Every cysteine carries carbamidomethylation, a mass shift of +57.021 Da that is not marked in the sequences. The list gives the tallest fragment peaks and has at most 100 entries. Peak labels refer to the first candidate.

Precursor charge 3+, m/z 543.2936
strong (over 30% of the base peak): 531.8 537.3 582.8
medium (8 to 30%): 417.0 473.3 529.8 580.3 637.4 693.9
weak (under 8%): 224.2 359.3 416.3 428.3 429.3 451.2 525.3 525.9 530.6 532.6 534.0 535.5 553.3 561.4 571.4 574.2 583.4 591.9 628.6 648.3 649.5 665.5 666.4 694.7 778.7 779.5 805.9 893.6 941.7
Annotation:
- y6(2+), 359.3
- y7(2+), 417.0
- y8(2+), 473.3
- y9(2+), 529.8
- y10(2+), 580.3
- y11(2+), 637.4
- y12(2+), 693.9
- b10(2+), 591.9
- y4-H2O, 428.3
- b5-NH3, 553.3
- b6-NH3, 666.4
- b7-NH3, 779.5
- b8-H2O, 893.6
- b9-H2O(2+), 525.3
- b10-H2O(2+), 582.8
- p-H2O(3+), 537.3
Proposed peptides:
* QLINTLLN[Deamidated]RDPSSR - confident
Mods: deamidation on N8
Chemical formula: C68H118N22O24
Backbone bonds with an ion: 8 of 13
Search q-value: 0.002
Measured neutral mass: 1626.859 Da
Residues whose order the peaks leave open: Q1-L2, R9-D10, P11-R14

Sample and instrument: Sample organism: Arabidopsis thaliana. Recorded for this sample: material: recombinant phototropin2 protein; genotype: wild type Phot2. Protein cleavage by trypsin. Data were collected with CID fragmentation on LTQ Orbitrap. Fragments were measured at unit resolution, so match them within 0.5 m/z.